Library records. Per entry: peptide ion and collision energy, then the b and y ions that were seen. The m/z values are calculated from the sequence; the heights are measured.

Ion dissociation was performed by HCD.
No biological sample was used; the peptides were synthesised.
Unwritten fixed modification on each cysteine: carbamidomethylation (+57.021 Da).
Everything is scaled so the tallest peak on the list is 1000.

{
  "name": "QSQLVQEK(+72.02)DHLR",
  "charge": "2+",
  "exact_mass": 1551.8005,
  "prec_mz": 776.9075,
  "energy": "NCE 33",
  "mzs": [175.1190,216.0979,288.2030,344.1565,425.2619,457.2405,499.2567,540.2889,548.7909,605.3329,669.3622,740.4050,869.4476,997.5061,1096.5746,1209.6586,1337.7172,1424.7493],
  "intensities": [460,253,122,252,490,139,80,183,103,72,61,339,468,1000,827,462,144,54],
  "ion": ["y1","b2","y2","b3","y3","b4","y7²⁺","y4","y8²⁺","y9²⁺","y10²⁺","y5","y6","y7","y8","y9","y10","y11"]
}

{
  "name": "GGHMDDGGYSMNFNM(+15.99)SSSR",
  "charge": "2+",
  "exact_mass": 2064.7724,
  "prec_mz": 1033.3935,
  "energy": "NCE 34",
  "mzs": [175.1190,252.1091,262.1510,349.1830,383.1496,436.2150,498.1765,613.2035,697.2933,727.2464,890.3098,958.4047,977.3418,1176.4772,1453.5835,1683.6373],
  "intensities": [119,1000,38,102,125,114,154,163,48,89,38,52,84,79,60,51],
  "ion": ["y1","b3","y2","y3","b4","y4","b5","b6","y6","b8","b9","y8","b10","y10","y13","y15"]
}

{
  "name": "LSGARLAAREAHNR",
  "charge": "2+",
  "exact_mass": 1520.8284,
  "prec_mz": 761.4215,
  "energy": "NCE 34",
  "mzs": [175.1190,201.1234,258.1448,289.1619,329.1819,485.2831,598.3671,669.4042],
  "intensities": [474,160,79,170,64,1000,305,115],
  "ion": ["y1","b2","b3","y2","b4","b5","b6","b7"]
}

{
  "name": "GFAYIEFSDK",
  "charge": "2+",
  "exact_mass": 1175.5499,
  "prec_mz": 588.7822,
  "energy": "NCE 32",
  "mzs": [147.1128,205.0972,262.1397,276.1343,349.1718,369.6871,439.1976,496.2402,625.2828,738.3668,901.4302,972.4673],
  "intensities": [455,1000,99,340,282,15,8,212,258,458,429,514],
  "ion": ["y1","b2","y2","b3","y3","y6²⁺","b4","y4","y5","y6","y7","y8"]
}

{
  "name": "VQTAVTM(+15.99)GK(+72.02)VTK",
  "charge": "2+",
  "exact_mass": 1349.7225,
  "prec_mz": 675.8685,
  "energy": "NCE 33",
  "mzs": [147.1128,228.1343,248.1605,329.1819,347.2289,400.2191,476.2626,499.2875,547.3450,604.3665,751.4019,852.4495,951.5179,1022.5551,1123.6028,1204.6241],
  "intensities": [226,914,196,279,173,82,84,75,54,303,186,924,447,510,1000,131],
  "ion": ["y1","b2","y2","b3","y3","b4","y8²⁺","b5","y4","y5","y6","y7","y8","y9","y10","b11"]
}